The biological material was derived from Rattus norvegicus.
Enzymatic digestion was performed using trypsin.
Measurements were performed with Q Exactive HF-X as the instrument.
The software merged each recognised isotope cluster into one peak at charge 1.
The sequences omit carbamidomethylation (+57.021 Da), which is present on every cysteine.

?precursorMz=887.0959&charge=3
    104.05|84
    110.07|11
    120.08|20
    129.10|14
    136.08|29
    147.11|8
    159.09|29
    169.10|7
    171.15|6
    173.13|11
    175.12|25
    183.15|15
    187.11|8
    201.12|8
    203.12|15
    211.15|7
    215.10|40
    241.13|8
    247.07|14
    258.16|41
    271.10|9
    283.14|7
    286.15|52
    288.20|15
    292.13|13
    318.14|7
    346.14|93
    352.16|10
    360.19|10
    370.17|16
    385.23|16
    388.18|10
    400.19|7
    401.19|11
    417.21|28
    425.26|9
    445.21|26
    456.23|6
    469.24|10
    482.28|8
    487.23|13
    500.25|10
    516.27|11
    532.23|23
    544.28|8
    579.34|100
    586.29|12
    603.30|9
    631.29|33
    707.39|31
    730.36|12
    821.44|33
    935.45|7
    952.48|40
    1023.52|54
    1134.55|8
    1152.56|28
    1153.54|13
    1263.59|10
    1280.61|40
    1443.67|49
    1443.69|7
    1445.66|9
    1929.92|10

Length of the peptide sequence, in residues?
Residue count: 24.

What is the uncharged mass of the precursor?
Subtract 1.00728 from the m/z and multiply the result by 3: 2658.266 Da.

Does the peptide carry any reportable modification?
Nope.

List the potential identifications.
VDMVWVVGGSSVYQEAMNQPGHLR
Chance of being right: 0.99

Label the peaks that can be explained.
imm M: 104.05
imm H: 110.07
imm Y: 136.08
imm W: 159.09
y1: 175.12
a2: 187.11
b2: 215.10
internal DM: 247.07
internal VW-CO: 258.16
internal QPG: 283.14
internal VW: 286.15
y2: 288.20
internal YQ: 292.13
a3: 318.14
b3: 346.14
internal VWV: 385.23
y3: 425.26
b4: 445.21
y4: 482.28
internal MVWV: 516.27
y5: 579.34
a5: 603.30
b5: 631.29
y6: 707.39
b6: 730.36
y7: 821.44
y8-NH3: 935.45
y8: 952.48
y9: 1023.52
y10-H2O: 1134.55
y10: 1152.56
y11-NH3: 1263.59
y11: 1280.61
y12: 1443.67
y18: 1929.92

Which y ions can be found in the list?
y1, y2, y3, y4, y5, y6, y7, y8, y9, y10, y11, y12 and y18.

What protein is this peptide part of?
Dihydrofolate reductase (Dhfr, Q920D2), residues 110 to 133.